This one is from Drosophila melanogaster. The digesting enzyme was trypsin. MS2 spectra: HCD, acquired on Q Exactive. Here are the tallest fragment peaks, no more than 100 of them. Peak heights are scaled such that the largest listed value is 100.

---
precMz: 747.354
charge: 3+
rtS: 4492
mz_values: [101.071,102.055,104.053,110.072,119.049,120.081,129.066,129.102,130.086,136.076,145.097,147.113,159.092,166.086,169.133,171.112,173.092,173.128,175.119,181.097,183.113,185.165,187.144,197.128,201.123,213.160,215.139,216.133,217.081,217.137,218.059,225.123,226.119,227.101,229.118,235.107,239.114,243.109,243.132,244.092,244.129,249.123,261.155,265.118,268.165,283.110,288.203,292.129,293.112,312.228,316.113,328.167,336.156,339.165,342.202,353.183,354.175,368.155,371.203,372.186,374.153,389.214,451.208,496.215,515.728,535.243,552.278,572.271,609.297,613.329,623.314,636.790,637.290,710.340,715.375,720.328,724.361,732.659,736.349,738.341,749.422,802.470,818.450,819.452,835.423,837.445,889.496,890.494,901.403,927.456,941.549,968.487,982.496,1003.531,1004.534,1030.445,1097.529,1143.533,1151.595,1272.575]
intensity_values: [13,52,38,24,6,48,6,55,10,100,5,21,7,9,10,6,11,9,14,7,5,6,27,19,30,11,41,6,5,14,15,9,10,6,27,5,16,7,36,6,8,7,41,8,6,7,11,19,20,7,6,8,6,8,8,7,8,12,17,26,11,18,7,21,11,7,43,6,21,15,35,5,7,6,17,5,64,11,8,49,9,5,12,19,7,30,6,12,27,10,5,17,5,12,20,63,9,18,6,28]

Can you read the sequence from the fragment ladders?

Precursor: m/z 747.354; charge: 3+; neutral mass: 2239.040 Da.

Take water plus a proton (19.018) as the start and read the y series from the C-terminus:
y1 147.113: +128.095 = K
y2 261.155: +114.042 = N
y3 389.214: +128.059 = Q
y4 552.278: +163.064 = Y
y5 623.314: +71.036 = A
y6 724.361: +101.047 = T
y7 837.445: +113.084 = L/I
y8 968.487: +131.042 = M
y9 1097.529: +129.042 = E
From the final y ion to the whole peptide (MH+): 1142.52 = an unresolved gap

b ladder, read from the N-terminal end, beginning with a proton (1.007):
b2 239.114: +238.107 = a gap that fits H + T (order open)
b3 368.155: +129.041 = E
b4 496.215: +128.060 = Q
b5 609.297: +113.082 = L/I
b6 738.341: +129.044 = E
b7 901.403: +163.062 = Y
b8 1030.445: +129.042 = E
b9 1143.533: +113.088 = L/I
b10 1272.575: +129.042 = E

From these steps alone: (238.107 Da)EQLEYELEMLTAYQNK. L is written for L/I.

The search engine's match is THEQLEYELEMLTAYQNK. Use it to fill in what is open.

The gap of 238.107 is TH, calculated 238.107.
Peptide mass: 2239.047 Da (calculated).

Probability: 0.99
Assignments: y1 at 147.113, y2 at 261.155, y3 at 389.214, y4 at 552.278, y5 at 623.314, y6 at 724.361, y7 at 837.445, y8 at 968.487, y9 at 1097.529, b2 at 239.114, b3 at 368.155, b4 at 496.215, b5 at 609.297, b6 at 738.341, b7 at 901.403, b7 2+ at 451.208, b8 at 1030.445, b8 2+ at 515.728, b9 at 1143.533, b9 2+ at 572.271, b10 at 1272.575, b10 2+ at 636.790, y1-H2O at 129.102, y1-NH3 at 130.086, y2-NH3 at 244.129, y3-H2O at 371.203, y3-NH3 at 372.186, y6-NH3 2+ at 354.175, b6-H2O at 720.328, internal-TA-CO at 145.097, internal-TA at 173.092, internal-LT-CO at 187.144, internal-LT-H2O at 197.128, internal-LT at 215.139, internal-LE-H2O at 225.123, internal-AY at 235.107, internal-QN at 243.109, internal-LE at 243.132, internal-EY-CO at 265.118, internal-YQ at 292.129, internal-EY at 293.112, internal-TAY at 336.156, internal-LEYE at 535.243, immonium Q at 101.071, immonium E at 102.055, immonium M at 104.053, immonium H at 110.072, immonium Y at 136.076, b10 2+ isotope at 637.290